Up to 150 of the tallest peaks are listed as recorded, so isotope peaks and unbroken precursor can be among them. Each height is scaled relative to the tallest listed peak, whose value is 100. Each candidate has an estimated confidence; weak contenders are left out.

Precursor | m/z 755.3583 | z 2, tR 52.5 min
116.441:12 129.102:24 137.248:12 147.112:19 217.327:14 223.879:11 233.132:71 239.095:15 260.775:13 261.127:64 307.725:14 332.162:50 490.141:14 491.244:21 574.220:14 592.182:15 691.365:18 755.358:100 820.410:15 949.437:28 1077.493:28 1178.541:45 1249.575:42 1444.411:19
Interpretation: M(ox)LATQEESIQTDK 99%
Chemical formula: C61H104N16O26S
Share of listed intensity explained: 78%
Bond coverage: 8 of 12
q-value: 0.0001
Precursor neutral mass: 1508.702 Da
Residues the ladder does not order: M1-L2, S8-I9, Q10-D12
Annotated peaks: y1-H2O+ at 129.102, y1+ at 147.112, a2+ at 233.132, b2+ at 261.127, b3+ at 332.162, y4+ at 491.244, y6+ at 691.365, prec++ at 755.358, y7+ at 820.410, y8+ at 949.437, y9+ at 1077.493, y10+ at 1178.541, y11+ at 1249.575

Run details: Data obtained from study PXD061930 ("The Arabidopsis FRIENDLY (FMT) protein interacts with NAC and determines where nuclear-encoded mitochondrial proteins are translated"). The material is from Arabidopsis thaliana. Recorded for this sample: material: seedlings; time: 8 days growth, 6 h biotin labelling; medium: liquid medium; extract: streptavidin-purified biotinylated proteins, on-bead trypsin digest. The digestion used trypsin. Measured on Q Exactive Plus.